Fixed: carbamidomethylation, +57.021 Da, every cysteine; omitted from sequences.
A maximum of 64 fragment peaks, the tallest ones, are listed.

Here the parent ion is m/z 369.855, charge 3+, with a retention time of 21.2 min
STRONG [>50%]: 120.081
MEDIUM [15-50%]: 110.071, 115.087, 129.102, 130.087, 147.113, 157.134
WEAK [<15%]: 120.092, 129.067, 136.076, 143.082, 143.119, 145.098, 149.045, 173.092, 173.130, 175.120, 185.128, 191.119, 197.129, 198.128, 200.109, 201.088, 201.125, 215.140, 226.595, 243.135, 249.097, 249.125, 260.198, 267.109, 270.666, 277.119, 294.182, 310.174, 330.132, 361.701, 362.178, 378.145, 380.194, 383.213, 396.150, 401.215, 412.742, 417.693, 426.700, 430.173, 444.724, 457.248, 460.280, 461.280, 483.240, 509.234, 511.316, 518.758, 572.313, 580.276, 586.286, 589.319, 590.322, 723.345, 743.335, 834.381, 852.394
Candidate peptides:
#1 AALEHEYFK: confident
Mods: none
Intensity explained: 72%
Bonds covered: 8 of 8
Matched peaks:
110.071	H immonium
115.087	a2
120.081	F immonium
129.102	y1-H2O
130.087	y1-NH3
136.076	Y immonium
143.082	b2
147.113	y1
157.134	int AL-CO
185.128	int AL
215.140	int LE-CO
243.135	int LE
249.097	int EH-H2O
267.109	int EH
294.182	y2
362.178	y5^2+
380.194	int LEH
396.150	int EHE
417.693	y6-H2O^2+
426.700	y6^2+
430.173	int HEY
457.248	y3
483.240	y7^2+
509.234	int LEHE
518.758	y8^2+
586.286	y4
723.345	y5
834.381	y6-H2O
852.394	y6

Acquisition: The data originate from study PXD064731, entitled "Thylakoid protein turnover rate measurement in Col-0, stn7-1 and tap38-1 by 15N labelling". The sample analysed here came from Arabidopsis thaliana. Sample details: strain: Col-0; genotype: wild type; treatment: 15N metabolic labelling. The peptides result from digestion with trypsin. Tandem mass spectra were obtained on Orbitrap Exploris 240 by means of HCD fragmentation.